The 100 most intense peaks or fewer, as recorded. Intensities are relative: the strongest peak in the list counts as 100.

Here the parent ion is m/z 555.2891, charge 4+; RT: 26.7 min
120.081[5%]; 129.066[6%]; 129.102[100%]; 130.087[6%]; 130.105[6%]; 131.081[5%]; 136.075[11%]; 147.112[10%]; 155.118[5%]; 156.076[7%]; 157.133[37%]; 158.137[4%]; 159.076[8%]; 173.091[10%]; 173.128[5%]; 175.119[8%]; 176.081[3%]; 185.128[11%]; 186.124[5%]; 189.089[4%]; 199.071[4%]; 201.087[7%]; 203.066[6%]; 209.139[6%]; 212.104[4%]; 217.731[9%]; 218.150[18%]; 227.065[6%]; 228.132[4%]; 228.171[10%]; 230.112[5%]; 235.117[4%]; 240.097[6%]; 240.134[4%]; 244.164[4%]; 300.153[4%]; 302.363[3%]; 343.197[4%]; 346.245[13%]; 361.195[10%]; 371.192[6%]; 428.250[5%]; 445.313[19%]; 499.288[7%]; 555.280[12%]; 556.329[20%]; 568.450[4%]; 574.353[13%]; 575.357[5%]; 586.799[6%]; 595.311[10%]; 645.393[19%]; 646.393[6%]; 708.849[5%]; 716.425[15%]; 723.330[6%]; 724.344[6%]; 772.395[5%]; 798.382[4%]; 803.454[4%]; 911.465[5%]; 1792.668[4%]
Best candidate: ALGEKRETASEQDSAAEVKAK
Estimated confidence: 0.99
Mods: none | Elemental formula: C91H156N28O36 | Theoretical neutral mass: 2217.1237 Da | Error: +1.6 ppm | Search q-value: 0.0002 | Neutral mass: 2217.127 Da | Residues the ladder does not order: A1-L2, G3-E4, R6-E11, Q12-D13
Peak labels:
ion	m/z
y1-H2O	129.102
a2	157.133
y4	445.313
y6	645.393
y2	218.150
y7	716.425
y3	346.245
y5	574.353
b2	185.128
y1	147.112
b5	499.288
b4	371.192
y1-NH3	130.087
b11++	586.799
y6 M+1	646.393
y1-H2O M+1	130.105
y5 M+1	575.357
int(LGEK)	428.250
int(SAA)	230.112
y14-H2O++	708.849
y8	803.454
int(LGE)	300.153
a4	343.197
a2 M+1	158.137
int(SAA-H2O)	212.104

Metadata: Recorded for this sample: material: conidial surface peptides (trypsin shaving); medium: potato dextrose agar. Protein digestion was performed with trypsin. MS used: Q Exactive HF.